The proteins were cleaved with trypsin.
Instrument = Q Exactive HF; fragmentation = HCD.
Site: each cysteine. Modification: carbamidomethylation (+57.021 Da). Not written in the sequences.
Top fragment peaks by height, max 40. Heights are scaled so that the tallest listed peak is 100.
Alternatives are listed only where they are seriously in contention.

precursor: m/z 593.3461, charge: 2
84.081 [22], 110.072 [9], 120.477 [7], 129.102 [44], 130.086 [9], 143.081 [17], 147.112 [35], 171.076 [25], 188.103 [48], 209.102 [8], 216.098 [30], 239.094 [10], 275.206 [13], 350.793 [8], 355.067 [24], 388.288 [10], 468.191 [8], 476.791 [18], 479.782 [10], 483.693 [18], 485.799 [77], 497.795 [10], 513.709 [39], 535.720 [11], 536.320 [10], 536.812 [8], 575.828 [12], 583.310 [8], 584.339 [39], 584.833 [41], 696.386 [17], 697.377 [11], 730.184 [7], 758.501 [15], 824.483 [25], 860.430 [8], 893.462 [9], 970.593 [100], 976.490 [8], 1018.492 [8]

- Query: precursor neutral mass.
  Computed: 1184.678 Da. Method: (m/z − 1.00728) × 2.

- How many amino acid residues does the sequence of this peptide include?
  Residues: 10.

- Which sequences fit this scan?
  TNPDKELLKK, confident

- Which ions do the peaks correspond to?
  147.112 is y1 +K, 275.206 is y2 +K, 388.288 is y3 +L, 970.593 is y8, 485.799 is y8 2+, 216.098 is b2 +TN, 129.102 is y1-H2O, 130.086 is y1-NH3, 476.791 is y8-H2O 2+, 893.462 is b8-H2O, 188.103 is a2, 584.339 is parent-H2O 2+, 584.833 is parent-NH3 2+, 583.310 is PDKEL internal, 696.386 is PDKELL internal, 84.081 is immonium K-NH3

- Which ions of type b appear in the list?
  b2.

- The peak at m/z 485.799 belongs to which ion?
  mz=485.799; ion=y8 2+; description=the last 8 residues (PDKELLKK), charge 2+

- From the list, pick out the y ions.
  y1, y2, y3 and y8.